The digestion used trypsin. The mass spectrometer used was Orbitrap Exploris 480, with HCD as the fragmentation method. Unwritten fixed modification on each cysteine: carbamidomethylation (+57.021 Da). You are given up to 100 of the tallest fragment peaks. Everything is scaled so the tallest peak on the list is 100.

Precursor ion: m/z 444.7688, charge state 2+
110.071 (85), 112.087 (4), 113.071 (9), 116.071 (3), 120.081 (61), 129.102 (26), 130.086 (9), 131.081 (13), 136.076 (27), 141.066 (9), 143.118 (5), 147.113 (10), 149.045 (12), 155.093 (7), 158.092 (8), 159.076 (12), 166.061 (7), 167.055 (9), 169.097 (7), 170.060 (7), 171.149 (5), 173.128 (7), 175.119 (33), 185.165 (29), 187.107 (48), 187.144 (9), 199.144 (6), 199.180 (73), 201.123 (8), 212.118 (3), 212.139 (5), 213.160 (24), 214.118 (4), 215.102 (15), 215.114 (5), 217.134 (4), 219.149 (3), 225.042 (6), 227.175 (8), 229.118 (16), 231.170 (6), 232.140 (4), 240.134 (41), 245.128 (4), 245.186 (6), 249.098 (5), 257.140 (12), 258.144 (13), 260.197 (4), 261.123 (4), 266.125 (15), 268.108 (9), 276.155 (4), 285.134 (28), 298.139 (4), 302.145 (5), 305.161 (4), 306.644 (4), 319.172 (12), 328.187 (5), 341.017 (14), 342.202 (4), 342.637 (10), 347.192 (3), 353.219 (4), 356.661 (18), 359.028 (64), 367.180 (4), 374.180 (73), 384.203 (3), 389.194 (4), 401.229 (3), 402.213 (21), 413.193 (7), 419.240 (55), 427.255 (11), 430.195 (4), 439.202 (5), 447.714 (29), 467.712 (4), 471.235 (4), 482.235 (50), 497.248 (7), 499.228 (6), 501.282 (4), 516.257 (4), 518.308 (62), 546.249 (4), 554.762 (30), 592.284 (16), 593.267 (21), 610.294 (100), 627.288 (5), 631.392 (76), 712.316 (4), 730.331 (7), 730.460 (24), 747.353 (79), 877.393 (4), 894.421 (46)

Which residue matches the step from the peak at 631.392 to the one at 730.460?
A residue mass of 99.068, that of valine (V), matches the observed gap of 99.068.

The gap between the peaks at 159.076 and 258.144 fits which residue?
For a gap of 99.068, the match is valine (V), with residue mass 99.068.

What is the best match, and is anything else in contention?
* GTVIVPFR (confidence 0.98)

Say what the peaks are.
112.087 = imm R-NH3, 120.081 = imm F, 131.081 = a_2, 141.066 = b_2-H2O, 158.092 = y_1-NH3, 159.076 = b_2, 175.119 = y_1, 240.134 = b_3-H2O, 258.144 = b_3, 305.161 = y_2-NH3, 353.219 = b_4-H2O, 401.229 = y_3-H2O, 402.213 = y_3-NH3, 419.240 = y_3, 501.282 = y_4-NH3, 518.308 = y_4, 631.392 = y_5, 730.460 = y_6

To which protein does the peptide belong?
Sodium/calcium exchanger 1 (SLC8A3, E1BM32), residues 560 to 567.

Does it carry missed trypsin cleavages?
Missed sites: 0.

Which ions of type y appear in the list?
y1, y3, y4, y5 and y6.

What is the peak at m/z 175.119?
The signal at m/z 175.119 is annotated y_1: the last residue (R), charge 1+.